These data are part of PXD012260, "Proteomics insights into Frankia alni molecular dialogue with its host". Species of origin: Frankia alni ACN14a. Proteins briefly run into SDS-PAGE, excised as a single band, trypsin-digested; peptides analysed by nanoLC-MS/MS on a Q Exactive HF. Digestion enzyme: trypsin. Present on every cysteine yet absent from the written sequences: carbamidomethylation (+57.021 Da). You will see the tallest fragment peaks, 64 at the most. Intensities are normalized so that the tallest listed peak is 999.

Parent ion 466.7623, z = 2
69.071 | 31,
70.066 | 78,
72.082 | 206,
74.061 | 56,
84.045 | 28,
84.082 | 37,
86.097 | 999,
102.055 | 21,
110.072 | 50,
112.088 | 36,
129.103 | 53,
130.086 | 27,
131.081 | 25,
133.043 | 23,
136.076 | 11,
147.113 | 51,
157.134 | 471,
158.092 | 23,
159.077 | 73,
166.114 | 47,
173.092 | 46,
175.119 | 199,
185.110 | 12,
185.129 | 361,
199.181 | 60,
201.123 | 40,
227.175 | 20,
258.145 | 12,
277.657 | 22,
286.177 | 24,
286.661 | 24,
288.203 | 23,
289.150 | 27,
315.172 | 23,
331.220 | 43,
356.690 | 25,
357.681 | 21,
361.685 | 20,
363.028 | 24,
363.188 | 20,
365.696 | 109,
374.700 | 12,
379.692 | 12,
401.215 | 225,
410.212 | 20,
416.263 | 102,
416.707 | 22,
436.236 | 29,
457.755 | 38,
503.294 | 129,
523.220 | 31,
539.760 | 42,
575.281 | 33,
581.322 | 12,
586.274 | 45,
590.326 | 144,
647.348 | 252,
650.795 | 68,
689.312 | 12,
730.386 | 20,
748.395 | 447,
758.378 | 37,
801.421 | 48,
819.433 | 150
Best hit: IATGSSGALR
Posterior probability: 0.99
Not ruled out: none
PTMs: none
Formula: C38H69N13O14
Monoisotopic mass: 931.5087 Da
Precursor mass error: +1.4 ppm
Backbone bonds with an ion: 8 of 9
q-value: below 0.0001
Taxon: Frankia alni
Residues the ladder does not order: G7-A8
Peak annotations: imm. T 74.061, imm. L/I 86.097, imm. R-NH3 112.088, int TG-CO 131.081, a(2) 157.134, y(1)-NH3 158.092, int TG 159.077, int AT 173.092, y(1) 175.119, b(2) 185.129, b(3) 286.177, y(6)-H2O²⁺ 286.661, y(2) 288.203, y(7)-H2O²⁺ 315.172, y(8)-H2O²⁺ 365.696, y(8)²⁺ 374.700, y(9)-H2O²⁺ 401.215, y(4) 416.263, prec-H2O²⁺ 457.755, y(5) 503.294, y(6) 590.326, y(7) 647.348, y(8)-H2O 730.386, y(8) 748.395, y(9)-H2O 801.421, y(9) 819.433